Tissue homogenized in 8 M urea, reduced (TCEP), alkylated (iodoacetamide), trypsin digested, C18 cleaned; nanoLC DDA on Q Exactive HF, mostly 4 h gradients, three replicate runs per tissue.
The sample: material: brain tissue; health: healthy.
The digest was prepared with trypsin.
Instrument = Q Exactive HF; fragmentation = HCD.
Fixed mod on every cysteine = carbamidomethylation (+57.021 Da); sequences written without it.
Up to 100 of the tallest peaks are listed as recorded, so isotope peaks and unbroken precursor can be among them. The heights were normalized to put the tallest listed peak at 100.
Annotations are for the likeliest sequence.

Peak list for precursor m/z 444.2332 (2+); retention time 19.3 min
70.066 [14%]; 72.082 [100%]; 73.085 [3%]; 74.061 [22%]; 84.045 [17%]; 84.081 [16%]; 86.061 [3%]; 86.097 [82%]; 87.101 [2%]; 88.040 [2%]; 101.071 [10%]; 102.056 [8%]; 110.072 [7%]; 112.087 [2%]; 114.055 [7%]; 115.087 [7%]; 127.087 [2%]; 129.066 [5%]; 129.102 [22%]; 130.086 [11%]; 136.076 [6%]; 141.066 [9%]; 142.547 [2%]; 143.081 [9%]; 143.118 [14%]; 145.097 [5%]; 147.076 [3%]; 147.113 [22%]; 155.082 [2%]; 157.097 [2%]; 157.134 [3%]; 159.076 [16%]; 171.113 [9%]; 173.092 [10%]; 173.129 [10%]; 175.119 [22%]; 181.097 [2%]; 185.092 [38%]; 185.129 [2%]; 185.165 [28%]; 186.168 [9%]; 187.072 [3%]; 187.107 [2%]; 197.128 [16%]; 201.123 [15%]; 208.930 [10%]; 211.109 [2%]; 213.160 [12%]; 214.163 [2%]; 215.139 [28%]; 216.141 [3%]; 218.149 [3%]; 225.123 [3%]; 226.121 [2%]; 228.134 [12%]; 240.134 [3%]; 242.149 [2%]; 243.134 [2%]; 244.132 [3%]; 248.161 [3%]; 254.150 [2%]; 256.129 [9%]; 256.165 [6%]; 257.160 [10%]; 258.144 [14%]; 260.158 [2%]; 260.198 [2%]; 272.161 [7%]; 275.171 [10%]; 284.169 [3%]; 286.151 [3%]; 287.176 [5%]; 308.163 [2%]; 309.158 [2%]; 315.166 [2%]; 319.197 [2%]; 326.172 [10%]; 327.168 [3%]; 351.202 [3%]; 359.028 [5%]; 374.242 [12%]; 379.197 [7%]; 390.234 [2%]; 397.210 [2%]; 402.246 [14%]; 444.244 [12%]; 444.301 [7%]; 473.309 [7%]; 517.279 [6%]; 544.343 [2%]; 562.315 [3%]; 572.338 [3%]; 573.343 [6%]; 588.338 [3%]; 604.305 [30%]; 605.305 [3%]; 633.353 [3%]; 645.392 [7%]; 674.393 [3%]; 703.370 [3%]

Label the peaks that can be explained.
[(72.082, "imm(V)"), (73.085, "imm(V) isotope"), (84.045, "imm(Q-NH3)"), (86.061, "a1"), (88.040, "imm(D)"), (101.071, "imm(Q)"), (112.087, "imm(R-NH3)"), (114.055, "b1"), (157.097, "a2"), (175.119, "y1"), (185.092, "b2"), (240.134, "int AVS-H2O"), (256.165, "a3"), (258.144, "int AVS"), (286.151, "y2-NH3"), (379.197, "y7-NH3++"), (402.246, "y3"), (517.279, "y4"), (604.305, "y5"), (605.305, "y5 isotope"), (703.370, "y6")]

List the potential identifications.
[Acetyl]-AAVSDVQR 0.99

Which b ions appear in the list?
b1 and b2.

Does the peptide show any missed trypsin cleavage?
No, none.

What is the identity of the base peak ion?
You are looking at imm(V) at m/z 72.082, which corresponds to the immonium ion of valine.